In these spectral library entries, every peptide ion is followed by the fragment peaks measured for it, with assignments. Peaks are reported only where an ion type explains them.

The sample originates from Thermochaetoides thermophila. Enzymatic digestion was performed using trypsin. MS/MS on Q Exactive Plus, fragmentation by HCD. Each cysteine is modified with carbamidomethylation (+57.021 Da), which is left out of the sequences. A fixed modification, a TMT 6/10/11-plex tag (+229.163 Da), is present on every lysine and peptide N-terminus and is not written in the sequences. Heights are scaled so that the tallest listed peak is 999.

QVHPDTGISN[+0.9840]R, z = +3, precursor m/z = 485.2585
110.07,"589" "Imm-H"
175.12,"408" "y1"
185.09,"111" "internal-PD-CO"
213.09,"269" "internal-PD"
230.17,"180" "cleaved tag"
272.13,"78" "y2-H2O"
290.14,"110" "y2"
297.68,"152" "b3++"
330.23,"85" "a1"
358.23,"537" "b1"
371.15,"72" "internal-PDTG"
377.18,"158" "y3"
403.72,"187" "b5++"
421.70,"131" "y8-H2O++"
429.30,"196" "a2"
430.71,"255" "y8++"
457.30,"999" "b2"
490.26,"84" "y4"
547.28,"319" "y5"
566.36,"337" "a3"
594.35,"772" "b3"
630.32,"104" "y6-H2O"
648.33,"726" "y6"
745.35,"95" "y7-H2O"
763.36,"619" "y7"
860.41,"467" "y8"
Confidence: firm

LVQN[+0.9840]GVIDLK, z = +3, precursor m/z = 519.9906
201.12,"85" "internal-ID-CO"
229.12,"87" "internal-ID"
230.17,"101" "cleaved tag"
343.25,"100" "b1"
376.27,"562" "y1"
442.32,"230" "b2"
489.36,"596" "y2"
570.38,"268" "b3"
586.38,"49" "y3-H2O"
604.39,"999" "y3"
685.41,"157" "b4"
714.43,"88" "a5"
717.47,"314" "y4"
725.40,"26" "b5-NH3"
742.43,"896" "b5"
813.50,"273" "a6"
823.49,"36" "b6-H2O"
841.50,"663" "b6"
1069.61,"82" "b8"
Confidence: firm

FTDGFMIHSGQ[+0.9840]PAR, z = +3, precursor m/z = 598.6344
110.07,"678" "Imm-H"
120.08,"312" "Imm-F"
175.12,"230" "y1"
230.17,"592" "cleaved tag"
343.21,"260" "y3"
368.18,"147" "y7-H2O++"
377.18,"318" "y7++"
529.27,"302" "y5"
593.31,"253" "b3"
616.30,"961" "y6"
650.33,"323" "b4"
753.36,"830" "y7"
769.41,"208" "a5"
797.40,"960" "b5"
866.44,"190" "y8"
928.44,"999" "b6"
1041.53,"392" "b7"
Confidence: good